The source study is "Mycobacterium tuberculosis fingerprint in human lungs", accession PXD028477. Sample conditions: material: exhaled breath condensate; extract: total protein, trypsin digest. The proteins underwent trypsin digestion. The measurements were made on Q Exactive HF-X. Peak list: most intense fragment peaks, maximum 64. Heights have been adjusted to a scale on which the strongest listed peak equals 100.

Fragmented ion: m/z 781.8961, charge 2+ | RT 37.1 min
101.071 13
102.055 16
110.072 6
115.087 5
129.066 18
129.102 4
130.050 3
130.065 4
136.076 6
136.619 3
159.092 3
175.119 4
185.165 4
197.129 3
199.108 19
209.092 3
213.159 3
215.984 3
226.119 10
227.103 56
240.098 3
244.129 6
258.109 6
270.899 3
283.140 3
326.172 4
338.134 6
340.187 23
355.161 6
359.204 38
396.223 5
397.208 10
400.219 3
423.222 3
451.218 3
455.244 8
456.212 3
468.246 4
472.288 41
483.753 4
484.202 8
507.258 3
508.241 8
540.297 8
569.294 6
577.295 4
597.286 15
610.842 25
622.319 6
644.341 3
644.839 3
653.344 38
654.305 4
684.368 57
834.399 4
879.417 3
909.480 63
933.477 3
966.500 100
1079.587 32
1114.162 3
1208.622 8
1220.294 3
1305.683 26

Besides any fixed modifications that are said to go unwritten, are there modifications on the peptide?
No, none to report.

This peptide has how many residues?
Number of residues: 15.

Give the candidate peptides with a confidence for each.
GAEPELGPQPDLPSR - 0.99

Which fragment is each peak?
101.071 (a2); 102.055 (imm(E)); 129.066 (b2); 175.119 (y1); 199.108 (internal EP-CO); 209.092 (internal EP-H2O); 226.119 (internal PQ); 227.103 (internal EP); 240.098 (b3-H2O); 258.109 (b3); 283.140 (internal GPQ); 326.172 (internal PDL); 340.187 (internal PEL); 355.161 (b4); 359.204 (y3); 396.223 (internal LGPQ); 397.208 (internal PELG); 423.222 (internal PDLP); 455.244 (y8++); 456.212 (a5); 472.288 (y4); 483.753 (y9++); 484.202 (b5); 540.297 (y10++); 569.294 (a6); 597.286 (b6); 622.319 (internal PELGPQ); 644.341 (y12-H2O++); 644.839 (y12-H2O++ M+1); 653.344 (y12++); 654.305 (b7); 684.368 (y6); 879.417 (b9); 909.480 (y8); 966.500 (y9); 1079.587 (y10); 1208.622 (y11); 1305.683 (y12)

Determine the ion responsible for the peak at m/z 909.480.
m/z 909.480 is identified as y8, representing the last 8 residues (PQPDLPSR), charge 1+.

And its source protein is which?
Putative trans-acting enoyl reductase Rv2449c (Rv2449c, O53176, Mycobacterium tuberculosis), residues 216 to 230.